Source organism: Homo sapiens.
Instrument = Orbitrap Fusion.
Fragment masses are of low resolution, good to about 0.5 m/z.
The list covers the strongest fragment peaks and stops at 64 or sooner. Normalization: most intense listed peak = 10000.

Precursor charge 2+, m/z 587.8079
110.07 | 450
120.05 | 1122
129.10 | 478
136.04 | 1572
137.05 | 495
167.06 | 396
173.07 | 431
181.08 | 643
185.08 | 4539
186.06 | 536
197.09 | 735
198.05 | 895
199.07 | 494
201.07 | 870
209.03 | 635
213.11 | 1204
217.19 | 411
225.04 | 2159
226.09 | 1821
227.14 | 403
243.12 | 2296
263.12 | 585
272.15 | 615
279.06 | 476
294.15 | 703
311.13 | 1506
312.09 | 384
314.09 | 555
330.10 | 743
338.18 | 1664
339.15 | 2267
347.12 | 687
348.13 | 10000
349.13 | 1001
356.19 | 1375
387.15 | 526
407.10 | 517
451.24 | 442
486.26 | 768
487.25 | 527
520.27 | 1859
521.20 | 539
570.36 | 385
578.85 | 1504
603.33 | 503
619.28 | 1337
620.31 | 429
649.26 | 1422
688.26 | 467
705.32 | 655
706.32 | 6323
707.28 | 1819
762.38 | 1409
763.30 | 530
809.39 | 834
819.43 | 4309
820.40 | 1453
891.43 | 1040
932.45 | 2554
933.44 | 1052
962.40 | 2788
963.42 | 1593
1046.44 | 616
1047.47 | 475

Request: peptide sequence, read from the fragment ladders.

Precursor: m/z 587.8079; charge: 2+; neutral mass: 1173.601 Da.

y ladder, read from the C-terminal end, beginning with water plus a proton (19.018):
y? 185.08: +166.06 = a stretch that the mass alone does not identify
y? 348.13: +163.05 = Y
y? 520.27: +172.14 = a gap, perhaps A + T, or D + G
y? 619.28: +99.01 = V
y? 706.32: +87.04 = S
y? 819.43: +113.11 = L/I
y? 932.45: +113.02 = L/I
y? 1046.44: +113.99 = N
Whole peptide (MH+) minus the last y ion: 128.17 = K/Q

b series from the N-terminal end, starting value H+ (1.007):
b2 243.12: +242.11 = a gap, perhaps E + L/I, or K/Q + N
b3 356.19: +113.07 = L/I

These singly charged ions give only part of the sequence: (K/Q)NLLSV[172.14 Da]Y[166.06 Da]. L is written for L/I.

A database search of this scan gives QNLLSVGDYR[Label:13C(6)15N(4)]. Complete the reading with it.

172.14: GD, 172.048 by calculation
166.06: R[Label:13C(6)15N(4)], 166.109 by calculation
Calculated mass 1173.602 Da; observed 1173.601 Da.

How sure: high, 99%
Fragment matches: 136.04: imm Y, 167.06: y1-H2O, 185.08: y1, 225.04: b2-H2O, 243.12: b2, 330.10: y2-H2O, 338.18: b3-H2O, 339.15: b3-NH3, 348.13: y2, 356.19: b3, 451.24: b4-H2O, 520.27: y4, 521.20: y4 isotope, 578.85: precursor-H2O++, 619.28: y5, 620.31: y5 isotope, 688.26: y6-H2O, 706.32: y6, 707.28: y6 isotope, 809.39: b8-H2O, 819.43: y7, 820.40: y7 isotope, 932.45: y8, 933.44: y8 isotope, 1046.44: y9, 1047.47: y9 isotope